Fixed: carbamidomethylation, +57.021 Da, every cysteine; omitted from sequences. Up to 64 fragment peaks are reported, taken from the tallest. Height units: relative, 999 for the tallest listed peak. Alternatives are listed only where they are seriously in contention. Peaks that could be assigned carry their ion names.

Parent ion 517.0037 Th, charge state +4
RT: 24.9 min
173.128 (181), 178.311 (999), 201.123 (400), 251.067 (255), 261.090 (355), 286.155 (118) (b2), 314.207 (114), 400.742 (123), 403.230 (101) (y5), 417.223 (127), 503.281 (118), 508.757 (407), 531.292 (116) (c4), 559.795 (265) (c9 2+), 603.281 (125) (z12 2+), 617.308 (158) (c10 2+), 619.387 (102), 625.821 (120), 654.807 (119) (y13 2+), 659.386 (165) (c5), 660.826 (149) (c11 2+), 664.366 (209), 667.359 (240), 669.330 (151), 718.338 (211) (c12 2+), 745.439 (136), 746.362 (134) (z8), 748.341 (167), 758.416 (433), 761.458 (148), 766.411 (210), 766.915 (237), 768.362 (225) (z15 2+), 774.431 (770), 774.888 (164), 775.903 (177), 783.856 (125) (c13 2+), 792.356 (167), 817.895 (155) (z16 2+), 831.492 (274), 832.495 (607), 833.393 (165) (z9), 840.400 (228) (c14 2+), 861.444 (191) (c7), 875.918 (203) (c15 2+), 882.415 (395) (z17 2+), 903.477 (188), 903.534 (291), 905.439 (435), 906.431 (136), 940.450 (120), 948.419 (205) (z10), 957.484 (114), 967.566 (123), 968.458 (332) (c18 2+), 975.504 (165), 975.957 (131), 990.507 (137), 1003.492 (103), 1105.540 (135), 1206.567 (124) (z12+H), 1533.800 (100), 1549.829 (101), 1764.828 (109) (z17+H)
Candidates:
1. VWEVKDSKEDSDMLAAGGK [0.99]
Modifications: none | Monoisotopic mass: 2063.9834 Da | Taxon: Homo sapiens | Order not shown by the fragments: V1-W2, K8-E9, A16-G18

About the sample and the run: Sample origin: Homo sapiens. Sample details: material: frontal cortex; clinical group: Alzheimer disease; extract: sarkosyl-insoluble Tau fraction. The protein sample was treated with trypsin for digestion. Mass spectrometer: Orbitrap Fusion Lumos. Fragmentation method: EThcD.